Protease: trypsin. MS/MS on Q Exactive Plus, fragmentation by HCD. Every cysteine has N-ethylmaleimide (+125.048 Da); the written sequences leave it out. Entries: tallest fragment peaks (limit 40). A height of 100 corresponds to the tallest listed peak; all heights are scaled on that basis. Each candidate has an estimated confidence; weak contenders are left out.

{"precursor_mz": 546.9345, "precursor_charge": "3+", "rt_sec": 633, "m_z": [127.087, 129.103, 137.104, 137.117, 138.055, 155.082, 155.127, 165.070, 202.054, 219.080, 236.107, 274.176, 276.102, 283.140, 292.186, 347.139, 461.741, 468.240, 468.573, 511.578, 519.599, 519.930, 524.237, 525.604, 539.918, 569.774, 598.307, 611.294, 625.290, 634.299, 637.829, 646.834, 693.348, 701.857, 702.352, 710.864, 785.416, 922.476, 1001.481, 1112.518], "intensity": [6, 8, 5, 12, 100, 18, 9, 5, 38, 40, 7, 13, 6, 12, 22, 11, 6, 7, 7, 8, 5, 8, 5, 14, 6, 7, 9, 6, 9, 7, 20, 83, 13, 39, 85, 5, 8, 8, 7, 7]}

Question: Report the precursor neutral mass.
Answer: 1637.782 Da, the result of (m/z minus 1.00728) times 3.

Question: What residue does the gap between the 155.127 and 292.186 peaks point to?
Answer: Peak-to-peak difference 137.059; matches histidine (H), residue mass 137.059.

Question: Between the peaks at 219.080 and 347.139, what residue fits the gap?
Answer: The gap comes to 128.059. The residue that fits is glutamine (Q), residue mass 128.059.

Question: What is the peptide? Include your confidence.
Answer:
1. AM(ox)QPTTAHNEHIHK(+8) (secure, 99%)

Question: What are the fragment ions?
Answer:
137.117 y1-H2O
155.082 b2-CH4SO
155.127 y1
219.080 b2
274.176 y2-H2O
276.102 int. M(ox)Q
283.140 b3-CH4SO
292.186 y2
347.139 b3
461.741 y7^2+
525.604 prec-CH4SO^3+
598.307 y10^2+
637.829 y11-H2O^2+
646.834 y11^2+
701.857 y12-H2O^2+
702.352 y12-NH3^2+
710.864 y12^2+
785.416 y6
922.476 y7

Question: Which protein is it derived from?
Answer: Negative elongation factor B (NELF-B, Q9Y113), residues 538 to 551.

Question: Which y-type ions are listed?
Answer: y1, y2, y6, y7, y10, y11 and y12.

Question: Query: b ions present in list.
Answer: b2 and b3.

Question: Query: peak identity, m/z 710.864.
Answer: At m/z 710.864 the ion is y12^2+, which denotes the last 12 residues (QPTTAHNEHIHK), charge 2+.